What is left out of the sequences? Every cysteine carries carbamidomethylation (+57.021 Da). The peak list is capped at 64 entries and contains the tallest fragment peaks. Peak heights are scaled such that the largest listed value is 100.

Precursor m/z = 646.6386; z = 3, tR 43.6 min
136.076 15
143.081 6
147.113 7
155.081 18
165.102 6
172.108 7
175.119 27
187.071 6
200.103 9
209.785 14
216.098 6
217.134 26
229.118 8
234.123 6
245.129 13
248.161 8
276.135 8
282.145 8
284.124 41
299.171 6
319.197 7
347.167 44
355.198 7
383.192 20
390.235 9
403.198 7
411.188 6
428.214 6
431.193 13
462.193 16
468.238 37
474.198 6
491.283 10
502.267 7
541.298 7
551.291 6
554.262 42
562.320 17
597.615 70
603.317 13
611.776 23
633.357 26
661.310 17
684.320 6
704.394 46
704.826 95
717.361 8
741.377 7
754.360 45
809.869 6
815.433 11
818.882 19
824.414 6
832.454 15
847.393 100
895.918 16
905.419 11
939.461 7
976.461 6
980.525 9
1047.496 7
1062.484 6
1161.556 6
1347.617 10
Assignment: FPGEVSVDGDAFRVN[Deamidated]GDR
Est. probability: 99%
Modifications: deamidation on N15; Calculated mass: 1936.8915 Da; Precursor error: +1.3 ppm; Matched intensity: 65%; Bond coverage: 13 of 17; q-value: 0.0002
Peak annotations:
m/z 175.119: y1
m/z 347.167: y3
m/z 462.193: y4
m/z 717.361: y6
m/z 468.238: y8(2+)
m/z 554.262: y10(2+)
m/z 611.776: y11(2+)
m/z 661.310: y12(2+)
m/z 704.826: y13(2+)
m/z 754.360: y14(2+)
m/z 818.882: y15(2+)
m/z 847.393: y16(2+)
m/z 895.918: y17(2+)
m/z 597.615: y17(3+)
m/z 245.129: b2
m/z 431.193: b4
m/z 809.869: y15-H2O(2+)
m/z 217.134: a2
m/z 403.198: a4
m/z 155.081: internal-PG
m/z 187.071: internal-GE
m/z 229.118: internal-EV
m/z 284.124: internal-PGE
m/z 383.192: internal-PGEV

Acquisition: Sample: Cupriavidus necator H16. Sample conditions: strain: H16 (DSM 428); genome: GCA_000009285.2; material: whole cells; setting: chemostat steady state; medium: minimal medium, ammonium limitation (fructose carbon source); dilution rate: 0.20 per hour. The enzyme used for digestion was trypsin. Run on Q Exactive HF, fragmented with HCD.